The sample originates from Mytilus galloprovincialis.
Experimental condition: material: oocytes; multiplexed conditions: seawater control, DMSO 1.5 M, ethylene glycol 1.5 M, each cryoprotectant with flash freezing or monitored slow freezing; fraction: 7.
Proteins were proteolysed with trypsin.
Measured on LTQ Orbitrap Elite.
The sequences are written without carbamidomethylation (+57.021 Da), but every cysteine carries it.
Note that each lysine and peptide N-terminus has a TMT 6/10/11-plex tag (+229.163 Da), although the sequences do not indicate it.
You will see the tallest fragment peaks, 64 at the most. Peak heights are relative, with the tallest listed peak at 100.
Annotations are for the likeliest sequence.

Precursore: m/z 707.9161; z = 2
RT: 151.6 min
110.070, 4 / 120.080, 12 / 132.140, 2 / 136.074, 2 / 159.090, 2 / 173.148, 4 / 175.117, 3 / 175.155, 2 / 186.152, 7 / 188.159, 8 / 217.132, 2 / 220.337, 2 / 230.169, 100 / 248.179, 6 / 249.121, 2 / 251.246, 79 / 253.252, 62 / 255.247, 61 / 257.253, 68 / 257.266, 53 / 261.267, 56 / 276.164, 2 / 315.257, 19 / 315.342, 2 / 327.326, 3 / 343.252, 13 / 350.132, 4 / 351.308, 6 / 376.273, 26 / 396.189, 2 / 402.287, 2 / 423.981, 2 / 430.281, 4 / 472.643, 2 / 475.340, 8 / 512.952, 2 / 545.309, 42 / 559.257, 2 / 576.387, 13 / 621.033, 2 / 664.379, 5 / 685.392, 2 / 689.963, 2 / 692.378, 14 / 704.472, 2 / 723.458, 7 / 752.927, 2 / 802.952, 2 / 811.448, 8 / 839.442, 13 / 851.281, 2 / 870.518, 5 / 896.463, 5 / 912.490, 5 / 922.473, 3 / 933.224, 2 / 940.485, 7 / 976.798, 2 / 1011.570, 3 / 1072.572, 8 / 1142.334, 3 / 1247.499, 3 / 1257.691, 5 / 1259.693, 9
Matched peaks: y1+ = 376.273 | y2+ = 475.340 | y3+ = 576.387 | y4+ = 723.458 | y5+ = 870.518 | y7+ = 1072.572 | b1+ = 343.252 | b2+ = 430.281 | b3+ = 545.309 | b4+ = 692.378 | b5+ = 839.442 | b6+ = 940.485 | b6-H2O+ = 922.473 | a1+ = 315.257 | a2+ = 402.287 | a4+ = 664.379 | a5+ = 811.448 | a6+ = 912.490 | internal-SDF = 350.132 | internal-FFT = 396.189 | Imm-F = 120.080 | intact tag = 230.169
Candidate: ISDFFTVK [99%]
Elemental formula: C62[13C]8H109N11[15N]2O17
Precursor error: -6.9 ppm
Protein match: Uncharacterized protein (MGAL_10B090535, A0A8B6FAM6)
Residues: 124-131
Species: Mytilus galloprovincialis
Precursor neutral mass: 1413.818 Da
Residues whose order the peaks leave open: none